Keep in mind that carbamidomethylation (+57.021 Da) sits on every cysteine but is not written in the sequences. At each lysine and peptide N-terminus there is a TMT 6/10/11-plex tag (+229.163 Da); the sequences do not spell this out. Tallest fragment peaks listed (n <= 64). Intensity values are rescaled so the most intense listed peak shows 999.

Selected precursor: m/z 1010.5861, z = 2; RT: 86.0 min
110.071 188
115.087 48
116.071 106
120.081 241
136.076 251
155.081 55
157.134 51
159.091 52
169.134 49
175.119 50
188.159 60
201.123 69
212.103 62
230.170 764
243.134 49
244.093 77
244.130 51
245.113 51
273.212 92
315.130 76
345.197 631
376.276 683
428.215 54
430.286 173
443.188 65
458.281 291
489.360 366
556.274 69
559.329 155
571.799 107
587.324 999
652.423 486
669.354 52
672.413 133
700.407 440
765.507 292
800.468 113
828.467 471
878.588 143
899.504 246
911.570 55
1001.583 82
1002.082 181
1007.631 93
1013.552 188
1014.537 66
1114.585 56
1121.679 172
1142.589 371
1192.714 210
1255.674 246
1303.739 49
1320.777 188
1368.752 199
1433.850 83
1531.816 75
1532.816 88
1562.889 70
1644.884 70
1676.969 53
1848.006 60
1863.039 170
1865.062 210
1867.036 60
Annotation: 376.276 is y1; 489.360 is y2; 652.423 is y3; 765.507 is y4; 878.588 is y5; 1007.631 is y6; 1121.679 is y7; 1192.714 is y8; 1320.777 is y9; 1433.850 is y10; 1562.889 is y11; 345.197 is b1; 458.281 is b2; 587.324 is b3; 700.407 is b4; 828.467 is b5; 899.504 is b6; 1013.552 is b7; 1142.589 is b8; 1255.674 is b9; 1368.752 is b10; 1531.816 is b11; 1303.739 is y9-NH3; 430.286 is a2; 559.329 is a3; 672.413 is a4; 800.468 is a5; 1114.585 is a8; 1001.583 is precursor-H2O++; 1002.082 is precursor-NH3++; 243.134 is IE internal; 244.093 is NE internal; 315.130 is ANE internal; 428.215 is ANEI internal; 443.188 is QANE internal; 136.076 is imm. Y; 230.170 is whole tag; 1532.816 is b11 isotope
Best candidate: DIEIQANEILYIK, probability 0.99
Modifications: only the fixed ones
Molecular formula: C87[13C]8H156N18[15N]2O27
Precursor error: -4.0 ppm
Matched intensity: 81%
Backbone bonds with an ion: 12 of 12
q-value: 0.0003
Protein's organism: Synechococcus elongatus
Measured neutral mass: 2019.158 Da

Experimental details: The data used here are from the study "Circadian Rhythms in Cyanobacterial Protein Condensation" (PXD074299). The sample was taken from Synechococcus elongatus PCC 7942 = FACHB-805. Sample conditions: strain: PCC 7942; time: dawn; extract: insoluble pellet fraction. The enzyme used for digestion was trypsin. Setup: Orbitrap Fusion Lumos, HCD.